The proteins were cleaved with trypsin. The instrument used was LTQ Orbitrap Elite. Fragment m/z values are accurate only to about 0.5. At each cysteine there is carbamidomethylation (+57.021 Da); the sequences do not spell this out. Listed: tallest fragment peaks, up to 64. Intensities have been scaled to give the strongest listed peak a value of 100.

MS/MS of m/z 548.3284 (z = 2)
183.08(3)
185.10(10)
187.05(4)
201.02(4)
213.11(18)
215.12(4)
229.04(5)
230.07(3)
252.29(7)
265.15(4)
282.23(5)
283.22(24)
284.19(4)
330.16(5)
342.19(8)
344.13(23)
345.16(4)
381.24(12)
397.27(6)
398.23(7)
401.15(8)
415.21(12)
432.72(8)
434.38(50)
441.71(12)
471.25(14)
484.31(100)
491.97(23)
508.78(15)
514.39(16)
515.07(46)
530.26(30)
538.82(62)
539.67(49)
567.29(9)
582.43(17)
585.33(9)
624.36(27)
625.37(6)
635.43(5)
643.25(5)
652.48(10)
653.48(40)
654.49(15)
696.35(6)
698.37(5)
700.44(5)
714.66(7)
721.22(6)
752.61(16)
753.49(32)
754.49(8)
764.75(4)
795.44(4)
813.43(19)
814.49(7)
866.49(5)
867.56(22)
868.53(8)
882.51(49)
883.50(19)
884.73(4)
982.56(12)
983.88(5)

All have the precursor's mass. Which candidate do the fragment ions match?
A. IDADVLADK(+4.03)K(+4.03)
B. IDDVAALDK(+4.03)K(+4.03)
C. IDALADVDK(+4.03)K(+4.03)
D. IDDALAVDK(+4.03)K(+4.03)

IDDVAALDK(+4.03)K(+4.03) (B).

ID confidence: firm, 99%
Matched peaks:
434.38: y(8)++
653.48: y(6)
283.22: y(2)
491.97: y(9)++
344.13: b(3)
867.56: y(8)
813.43: b(8)
582.43: y(5)
752.61: y(7)
514.39: b(5)
654.49: y(6) isotope
381.24: y(3)-NH3
982.56: y(9)
415.21: a(4)
585.33: b(6)
567.29: b(6)-H2O
868.53: y(8) isotope
814.49: b(8) isotope
398.23: y(3)
229.04: b(2)
698.37: b(7)
635.43: y(6)-H2O
795.44: b(8)-H2O